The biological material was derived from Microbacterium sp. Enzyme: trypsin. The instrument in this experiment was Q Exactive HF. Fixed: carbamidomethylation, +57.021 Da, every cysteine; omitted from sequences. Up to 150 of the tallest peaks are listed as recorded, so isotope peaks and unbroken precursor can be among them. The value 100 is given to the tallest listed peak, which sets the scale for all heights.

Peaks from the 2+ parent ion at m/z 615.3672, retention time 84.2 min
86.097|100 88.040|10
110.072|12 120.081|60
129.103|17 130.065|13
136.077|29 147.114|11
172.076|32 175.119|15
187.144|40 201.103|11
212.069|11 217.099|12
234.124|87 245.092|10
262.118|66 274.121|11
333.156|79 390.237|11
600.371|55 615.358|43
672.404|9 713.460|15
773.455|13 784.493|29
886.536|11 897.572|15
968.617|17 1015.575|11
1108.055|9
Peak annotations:
147.11,y1
390.24,y4
600.37,y6
713.46,y7
784.49,y8
897.57,y9
968.62,y10
262.12,b2
333.16,b3
129.10,y1-18
245.09,b2-17
234.12,a2
86.10,L/I immonium
120.08,F immonium
ID: NFALALPLATAK
Chance of being right: 99%
PTMs: none
Error: +1.5 ppm
Explained intensity: 66%
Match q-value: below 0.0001
Neutral mass: 1228.720 Da